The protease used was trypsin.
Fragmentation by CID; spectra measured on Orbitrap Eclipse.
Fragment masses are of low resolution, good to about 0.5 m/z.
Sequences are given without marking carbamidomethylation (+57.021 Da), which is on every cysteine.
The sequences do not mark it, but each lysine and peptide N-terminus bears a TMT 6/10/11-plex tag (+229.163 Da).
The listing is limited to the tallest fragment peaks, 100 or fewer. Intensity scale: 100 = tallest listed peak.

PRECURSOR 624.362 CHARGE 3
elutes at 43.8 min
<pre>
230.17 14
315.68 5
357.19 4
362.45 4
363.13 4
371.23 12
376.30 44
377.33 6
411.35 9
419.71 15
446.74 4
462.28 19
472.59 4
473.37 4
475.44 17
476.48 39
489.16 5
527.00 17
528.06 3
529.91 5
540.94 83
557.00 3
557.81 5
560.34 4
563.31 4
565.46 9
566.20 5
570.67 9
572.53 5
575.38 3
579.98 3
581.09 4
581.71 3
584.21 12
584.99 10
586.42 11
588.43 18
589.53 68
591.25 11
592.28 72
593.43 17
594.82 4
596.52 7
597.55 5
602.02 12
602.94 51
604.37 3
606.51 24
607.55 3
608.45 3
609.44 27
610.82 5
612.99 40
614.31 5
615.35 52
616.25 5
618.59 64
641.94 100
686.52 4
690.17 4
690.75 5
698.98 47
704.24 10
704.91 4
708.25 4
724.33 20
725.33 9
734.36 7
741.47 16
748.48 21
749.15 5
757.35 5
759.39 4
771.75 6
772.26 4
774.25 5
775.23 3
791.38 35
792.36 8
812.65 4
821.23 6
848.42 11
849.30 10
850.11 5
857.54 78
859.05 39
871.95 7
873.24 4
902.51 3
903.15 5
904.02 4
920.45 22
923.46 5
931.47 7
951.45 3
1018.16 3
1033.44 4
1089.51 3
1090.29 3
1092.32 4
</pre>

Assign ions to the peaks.
y(1) (376.30) | y(2) (475.44) | y(3) (589.53) | y(4) (704.24) | y(5) (791.38) | y(6) (920.45) | y(7) (1033.44) | b(5) (741.47) | b(5)++ (371.23) | b(6)++ (419.71) | b(7)++ (476.48) | b(8)++ (540.94) | b(9)++ (584.21) | b(10)++ (641.94) | b(11)++ (698.98) | b(12)++ (748.48) | p-H2O+++ (618.59) | y(1) isotope (377.33) | y(5) isotope (792.36)

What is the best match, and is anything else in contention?
* VRAGQPLESDNVK - very high

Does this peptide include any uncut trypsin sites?
n = 1; after R2.